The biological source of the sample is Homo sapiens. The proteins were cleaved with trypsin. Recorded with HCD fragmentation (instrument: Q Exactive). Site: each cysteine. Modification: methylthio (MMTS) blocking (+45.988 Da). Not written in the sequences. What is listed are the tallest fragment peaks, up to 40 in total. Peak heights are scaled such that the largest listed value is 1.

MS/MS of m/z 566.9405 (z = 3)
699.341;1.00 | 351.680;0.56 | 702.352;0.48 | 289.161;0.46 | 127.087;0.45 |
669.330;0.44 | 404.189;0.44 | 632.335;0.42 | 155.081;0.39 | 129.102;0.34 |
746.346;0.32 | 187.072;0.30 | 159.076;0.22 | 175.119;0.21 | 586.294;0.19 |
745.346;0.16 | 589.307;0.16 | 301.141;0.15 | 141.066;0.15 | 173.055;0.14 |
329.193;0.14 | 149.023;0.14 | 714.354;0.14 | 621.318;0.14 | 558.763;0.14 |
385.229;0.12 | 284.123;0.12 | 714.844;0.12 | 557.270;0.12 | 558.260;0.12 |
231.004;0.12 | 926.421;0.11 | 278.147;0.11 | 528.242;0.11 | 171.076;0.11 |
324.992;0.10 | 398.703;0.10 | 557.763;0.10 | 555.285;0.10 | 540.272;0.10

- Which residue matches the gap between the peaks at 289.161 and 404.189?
  A difference of 115.028 is observed; it matches aspartate (D), residue mass 115.027.

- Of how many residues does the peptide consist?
  It contains 18 residues.

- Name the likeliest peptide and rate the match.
    GDVGEKGPEGAP[Oxidation]GKDGGR - 0.90

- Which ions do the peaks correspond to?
  y7++ 351.680, y7 702.352, y3 289.161, y4 404.189, y1 175.119, y6 589.307, b2 173.055, y15++ 714.354, y13++ 621.318, internal-GPE 284.123, y12++ 557.270, b10 926.421, internal-P[Oxidation]GKDGG 528.242

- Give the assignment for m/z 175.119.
  The identity of the m/z 175.119 peak is y1: the last residue (R), charge 1+.

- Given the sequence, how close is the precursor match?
  The mass error is +1.6 ppm, as the calculated m/z is 566.9396.